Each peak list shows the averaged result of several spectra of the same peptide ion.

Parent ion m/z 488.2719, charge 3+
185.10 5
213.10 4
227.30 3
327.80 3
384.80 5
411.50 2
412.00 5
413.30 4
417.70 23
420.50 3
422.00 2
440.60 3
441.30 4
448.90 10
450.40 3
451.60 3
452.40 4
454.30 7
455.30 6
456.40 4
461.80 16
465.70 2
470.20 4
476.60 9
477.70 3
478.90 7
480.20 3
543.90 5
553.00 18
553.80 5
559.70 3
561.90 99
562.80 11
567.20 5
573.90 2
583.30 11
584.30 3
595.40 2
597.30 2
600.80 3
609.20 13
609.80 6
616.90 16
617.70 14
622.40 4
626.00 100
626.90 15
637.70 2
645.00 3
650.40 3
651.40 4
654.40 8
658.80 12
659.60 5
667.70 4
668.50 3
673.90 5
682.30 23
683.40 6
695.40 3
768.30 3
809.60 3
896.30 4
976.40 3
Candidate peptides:
1. VLKPEAGNAEHAVK (confidence 0.99)
Modifications: none; Monoisotopic mass: 1461.7940 Da; Taxon: Escherichia coli
Explained peaks: 213.10 b2, 384.80 y7^2, 413.30 y8^2, 417.70 y12^3, 448.90 y9^2, 454.30 y4, 553.00 y11-H2O^2, 561.90 y11^2, 573.90 b11^2, 583.30 y5, 584.30 y5 13C, 609.20 b12^2, 616.90 y12-H2O^2, 626.00 y12^2, 654.40 y6, 658.80 b13^2, 682.30 y13^2, 695.40 b7, 768.30 y7, 809.60 b8

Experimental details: The origin of the sample is Escherichia coli. Acquired with CID fragmentation. Expect fragment mass errors of up to 0.5 m/z.